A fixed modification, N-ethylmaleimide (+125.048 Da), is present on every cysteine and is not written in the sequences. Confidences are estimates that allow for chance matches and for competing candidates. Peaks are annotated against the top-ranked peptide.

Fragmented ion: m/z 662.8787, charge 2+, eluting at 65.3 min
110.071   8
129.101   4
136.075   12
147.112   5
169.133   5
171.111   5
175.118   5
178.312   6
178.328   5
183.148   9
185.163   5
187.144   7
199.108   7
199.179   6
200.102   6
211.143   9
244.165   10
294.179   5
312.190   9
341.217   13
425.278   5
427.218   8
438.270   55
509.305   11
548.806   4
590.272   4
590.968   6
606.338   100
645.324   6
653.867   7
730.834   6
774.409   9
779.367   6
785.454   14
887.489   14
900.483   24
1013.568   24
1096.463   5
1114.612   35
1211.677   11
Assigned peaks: 147.112 -> y1, 244.165 -> y2, 341.217 -> y3, 438.270 -> y4, 509.305 -> y5, 785.454 -> y7, 900.483 -> y8, 1013.568 -> y9, 1114.612 -> y10, 1211.677 -> y11, 606.338 -> y11^2, 211.143 -> b2, 312.190 -> b3, 425.278 -> b4, 887.489 -> b8, 129.101 -> y1-H2O, 548.806 -> y10-H2O^2, 294.179 -> b3-H2O, 183.148 -> a2, 653.867 -> parent-H2O^2, 171.111 -> PT-CO internal, 199.108 -> PT internal, 427.218 -> PTID internal, 136.075 -> imm. Y
Peptide matches:
* IPTIDYLAPPPK (99%)
Molecular formula: C64H101N13O17; Share of listed intensity explained: 81%; Backbone bonds with an ion: 10 of 11; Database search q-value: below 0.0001

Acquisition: Species listed for the study: Yarrowia lipolytica and Rhodotorula toruloides. Sample conditions: strain: IFO0880; material: cells; method: label-free data-dependent acquisition, Orbitrap Fusion Lumos. The digesting enzyme was trypsin. Fragmentation by HCD.